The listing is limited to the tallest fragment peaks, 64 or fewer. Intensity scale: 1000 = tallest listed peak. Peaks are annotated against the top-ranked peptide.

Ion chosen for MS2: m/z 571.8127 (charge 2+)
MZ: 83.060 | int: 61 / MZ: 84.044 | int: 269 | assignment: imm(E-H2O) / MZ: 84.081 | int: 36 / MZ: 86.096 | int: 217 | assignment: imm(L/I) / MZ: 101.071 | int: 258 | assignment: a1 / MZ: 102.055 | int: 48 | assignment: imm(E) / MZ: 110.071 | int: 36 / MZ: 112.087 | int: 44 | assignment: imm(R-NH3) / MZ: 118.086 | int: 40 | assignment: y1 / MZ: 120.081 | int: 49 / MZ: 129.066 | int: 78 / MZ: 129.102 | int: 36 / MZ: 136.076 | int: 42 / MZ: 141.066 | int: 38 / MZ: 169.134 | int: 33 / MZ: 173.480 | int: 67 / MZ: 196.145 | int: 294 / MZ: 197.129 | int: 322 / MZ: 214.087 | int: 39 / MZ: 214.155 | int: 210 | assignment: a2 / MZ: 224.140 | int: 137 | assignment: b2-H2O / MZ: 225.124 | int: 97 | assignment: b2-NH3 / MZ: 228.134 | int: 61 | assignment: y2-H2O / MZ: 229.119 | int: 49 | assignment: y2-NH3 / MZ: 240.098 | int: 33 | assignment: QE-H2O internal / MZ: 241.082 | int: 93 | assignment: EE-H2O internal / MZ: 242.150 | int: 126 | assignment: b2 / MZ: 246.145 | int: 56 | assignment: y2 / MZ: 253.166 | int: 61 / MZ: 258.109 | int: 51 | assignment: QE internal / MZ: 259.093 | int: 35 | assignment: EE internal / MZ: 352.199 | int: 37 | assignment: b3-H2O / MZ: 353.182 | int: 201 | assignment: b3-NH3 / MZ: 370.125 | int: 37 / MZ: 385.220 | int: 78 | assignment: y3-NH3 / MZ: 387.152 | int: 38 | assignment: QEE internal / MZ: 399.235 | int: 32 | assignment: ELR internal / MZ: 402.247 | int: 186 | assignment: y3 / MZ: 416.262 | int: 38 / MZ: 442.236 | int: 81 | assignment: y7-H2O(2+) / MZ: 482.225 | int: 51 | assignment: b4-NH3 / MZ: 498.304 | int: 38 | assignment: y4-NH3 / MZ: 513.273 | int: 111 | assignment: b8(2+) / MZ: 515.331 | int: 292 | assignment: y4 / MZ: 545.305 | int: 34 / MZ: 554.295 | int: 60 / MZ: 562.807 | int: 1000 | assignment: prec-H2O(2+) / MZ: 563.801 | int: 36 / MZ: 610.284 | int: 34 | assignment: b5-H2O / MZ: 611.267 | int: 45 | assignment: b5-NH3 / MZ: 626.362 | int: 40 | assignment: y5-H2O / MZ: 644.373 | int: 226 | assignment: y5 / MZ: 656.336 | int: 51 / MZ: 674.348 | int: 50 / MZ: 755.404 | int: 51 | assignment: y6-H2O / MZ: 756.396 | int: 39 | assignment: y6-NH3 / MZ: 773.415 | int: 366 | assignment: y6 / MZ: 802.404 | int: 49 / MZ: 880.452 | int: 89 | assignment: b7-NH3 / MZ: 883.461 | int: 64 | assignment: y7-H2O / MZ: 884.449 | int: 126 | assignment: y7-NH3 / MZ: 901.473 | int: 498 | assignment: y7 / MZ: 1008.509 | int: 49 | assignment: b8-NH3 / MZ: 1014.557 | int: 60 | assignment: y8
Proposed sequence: QLQEELRQV (near certain)
Modified residues: none | Chemical formula: C48H83N15O17 | Calculated mass: 1141.6091 Da | Mass error: +1.5 ppm | Matched intensity: 79% | Protein match: Mitotic spindle assembly checkpoint protein MAD1 (MAD1L1, Q9Y6D9) | Position in protein: 368-376 | Precursor neutral mass: 1141.611 Da | Residues the ladder does not order: none

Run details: The specimen is from Homo sapiens. Recorded for this sample: run type: fraction series; strain: SK-N-MC expressing HLA-A*02:01; material: cells; health: Ewing sarcoma; treatment: interferon gamma; dose: 100 IU/mL; time: 24 h; extract: HLA class I peptides (bb7.2 immunoprecipitation); fraction: 6. Protease digestion: not performed. Spectra from Orbitrap Fusion, fragmentation method HCD.